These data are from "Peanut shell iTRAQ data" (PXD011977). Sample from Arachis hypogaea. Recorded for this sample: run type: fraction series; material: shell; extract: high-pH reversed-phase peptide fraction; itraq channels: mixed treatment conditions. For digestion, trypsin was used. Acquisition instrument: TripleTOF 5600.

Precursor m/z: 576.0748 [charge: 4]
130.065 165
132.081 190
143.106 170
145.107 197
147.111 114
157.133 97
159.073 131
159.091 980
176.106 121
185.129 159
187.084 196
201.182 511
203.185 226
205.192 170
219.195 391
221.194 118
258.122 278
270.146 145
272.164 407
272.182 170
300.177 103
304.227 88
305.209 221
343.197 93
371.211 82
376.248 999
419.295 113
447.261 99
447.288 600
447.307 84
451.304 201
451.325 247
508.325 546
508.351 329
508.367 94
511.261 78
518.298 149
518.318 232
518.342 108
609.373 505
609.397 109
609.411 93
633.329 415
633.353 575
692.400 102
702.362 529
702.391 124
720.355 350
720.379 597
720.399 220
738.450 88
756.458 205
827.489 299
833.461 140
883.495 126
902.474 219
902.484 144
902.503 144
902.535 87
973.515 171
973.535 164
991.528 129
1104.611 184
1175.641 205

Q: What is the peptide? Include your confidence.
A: (itraq8)-AAADSLSALAWIAFTGK(itraq8)
Estimated confidence: 0.99

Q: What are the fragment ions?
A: {"157.133": "AL-28 internal", "159.091": "W immonium", "185.129": "AL internal", "258.122": "AW internal", "305.209": "cleaved tag", "343.197": "SALA internal", "376.248": "b1", "419.295": "a2", "447.288": "b2", "451.325": "y1", "518.318": "b3", "609.397": "y3", "633.353": "b4", "702.362": "b5-18", "720.379": "b5", "738.450": "y4-18", "756.458": "y4", "827.489": "y5", "833.461": "b6", "883.495": "y14-18^2", "902.484": "b7-18", "973.535": "b8-18", "991.528": "b8", "1104.611": "b9", "1175.641": "b10"}

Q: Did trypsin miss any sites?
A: Zero.

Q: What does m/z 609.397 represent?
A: At m/z 609.397 the ion is y3, which denotes the last 3 residues (TGK), charge 1+.

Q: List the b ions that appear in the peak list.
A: b1, b2, b3, b4, b5, b6, b8, b9 and b10.

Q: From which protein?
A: Adenylyl cyclase-associated protein (Ahy_A07g035569, A0A445CE54), residues 133 to 149 (other genes whose proteins hold it: 1).